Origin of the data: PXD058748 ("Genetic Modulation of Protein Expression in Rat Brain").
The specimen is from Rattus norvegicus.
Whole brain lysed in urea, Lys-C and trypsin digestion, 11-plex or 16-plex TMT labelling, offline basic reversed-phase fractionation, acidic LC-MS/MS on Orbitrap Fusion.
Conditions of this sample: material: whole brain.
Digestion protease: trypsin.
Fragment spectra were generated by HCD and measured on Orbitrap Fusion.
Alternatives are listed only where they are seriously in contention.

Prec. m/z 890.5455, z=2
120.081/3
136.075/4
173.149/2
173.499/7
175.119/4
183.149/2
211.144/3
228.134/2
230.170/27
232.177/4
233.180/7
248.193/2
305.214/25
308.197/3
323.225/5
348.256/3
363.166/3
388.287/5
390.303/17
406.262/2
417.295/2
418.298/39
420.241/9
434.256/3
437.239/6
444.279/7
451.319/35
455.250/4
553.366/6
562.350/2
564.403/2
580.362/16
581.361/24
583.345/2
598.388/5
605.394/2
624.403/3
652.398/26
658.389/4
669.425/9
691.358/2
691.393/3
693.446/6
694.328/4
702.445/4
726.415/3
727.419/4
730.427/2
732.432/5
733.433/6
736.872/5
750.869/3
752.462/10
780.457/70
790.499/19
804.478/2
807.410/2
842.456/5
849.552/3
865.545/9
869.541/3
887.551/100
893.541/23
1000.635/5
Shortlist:
#1 [TMTpro]-LYAQIPPIEK[TMTpro] - 0.99
Mods: a TMTpro tag on the N-terminus and a TMTpro tag on K10 | Monoisotopic mass: 1779.0792 Da | Precursor error: -1.5 ppm | Intensity explained: 73% | Protein: Dynein axonemal light chain 1 (Dnal1, A0A096MJZ0) | Residues: 30-39 | Taxon: Rattus norvegicus | Neutral mass: 1779.076 Da
Fragment ions: 887.551 y5+ | 780.457 b4+ | 418.298 b1+ | 451.319 y1+ | 652.398 b3+ | 305.214 tag ion | 581.361 b2+ | 893.541 b5+ | 790.499 y4+ | 390.303 a1+ | 580.362 y2+ | 752.462 a4+ | 865.545 a5+ | 444.279 y5++ | 553.366 a2+ | 693.446 y3+ | 437.239 int. PPIE | 1000.635 y6+ | 136.075 imm(Y) | 869.541 y5-H2O+ | 363.166 int. YAQ | 624.403 a3+ | 308.197 int. IPP | 211.144 int. IP | 562.350 y2-H2O+ | 183.149 int. IP-CO
Another precursor seems to contribute: [TMTpro]-DSLAIFQPPGK[TMTpro] (2+), giving 605.394 y3+ | 691.393 b4+ | 702.445 y4+ | 804.478 b5+